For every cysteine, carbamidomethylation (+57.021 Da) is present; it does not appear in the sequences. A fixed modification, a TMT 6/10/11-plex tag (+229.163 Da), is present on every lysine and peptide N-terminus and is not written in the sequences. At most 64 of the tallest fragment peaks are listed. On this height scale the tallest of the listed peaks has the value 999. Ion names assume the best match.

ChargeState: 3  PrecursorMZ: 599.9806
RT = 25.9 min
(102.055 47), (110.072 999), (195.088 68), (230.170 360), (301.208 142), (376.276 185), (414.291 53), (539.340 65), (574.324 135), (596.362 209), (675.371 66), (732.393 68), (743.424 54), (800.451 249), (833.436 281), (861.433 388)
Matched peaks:
  102.06 immonium E
  110.07 immonium H
  195.09 int. HG
  230.17 cleaved tag
  301.21 b1
  376.28 y1
  414.29 b2
  539.34 y2
  574.32 b3
  596.36 y3
  675.37 b4
  732.39 b5
  743.42 y4
  800.45 y5
  833.44 a6
  861.43 b6
Leading candidate: ALCTGEHGFGYK, probability 0.99
Share of listed intensity explained: 100%; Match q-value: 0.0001; Precursor neutral mass: 1796.920 Da; Order taken from the database: none

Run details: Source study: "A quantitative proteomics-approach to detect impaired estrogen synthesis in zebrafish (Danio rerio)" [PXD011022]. Organism of origin: Danio rerio. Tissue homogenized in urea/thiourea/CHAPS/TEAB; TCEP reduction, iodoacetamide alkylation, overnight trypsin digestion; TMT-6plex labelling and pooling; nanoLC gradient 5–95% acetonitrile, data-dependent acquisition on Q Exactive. Conditions of this sample: material: liver; time: 21 days exposure. Proteolytic enzyme: trypsin. The peptides were measured on Q Exactive.